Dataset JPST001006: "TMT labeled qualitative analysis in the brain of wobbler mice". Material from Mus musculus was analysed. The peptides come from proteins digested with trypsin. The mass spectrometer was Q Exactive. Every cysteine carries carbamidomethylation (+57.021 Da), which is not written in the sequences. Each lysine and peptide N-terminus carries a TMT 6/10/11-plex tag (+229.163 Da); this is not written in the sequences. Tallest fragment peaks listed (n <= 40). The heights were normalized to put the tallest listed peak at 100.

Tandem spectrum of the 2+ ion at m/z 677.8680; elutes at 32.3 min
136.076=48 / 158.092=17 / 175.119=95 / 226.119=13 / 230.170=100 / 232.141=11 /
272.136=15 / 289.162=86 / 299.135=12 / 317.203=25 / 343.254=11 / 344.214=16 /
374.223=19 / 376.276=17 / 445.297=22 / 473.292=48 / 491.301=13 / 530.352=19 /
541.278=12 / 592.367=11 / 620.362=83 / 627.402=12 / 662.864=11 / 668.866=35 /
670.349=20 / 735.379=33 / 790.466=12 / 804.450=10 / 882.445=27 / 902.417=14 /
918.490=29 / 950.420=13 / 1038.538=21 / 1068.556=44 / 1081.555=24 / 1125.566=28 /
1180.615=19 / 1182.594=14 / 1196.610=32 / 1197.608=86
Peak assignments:
  175.12 y1
  735.38 y6
  882.45 y7
  1038.54 y9
  317.20 b1
  374.22 b2
  473.29 b3
  620.36 b4
  804.45 b6
  918.49 b7
  1081.56 b8
  1180.62 b9
  158.09 y1-NH3
  445.30 a3
  592.37 a4
  668.87 parent-H2O²⁺
  299.14 int(PSN)
  136.08 imm Y
  230.17 cleaved tag
Proposed peptide: SGVFPSNYVR (near certain, 99%)
Modified residues: only the fixed ones | Elemental formula: C59[13C]4H96N15[15N]O17 | Explained intensity: 58% | Cleavages seen: 8 of 9 | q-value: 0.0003 | Source protein: Intersectin-1 (Itsn1, Q9Z0R4) | Residues: 1040-1049 | Species: Mus musculus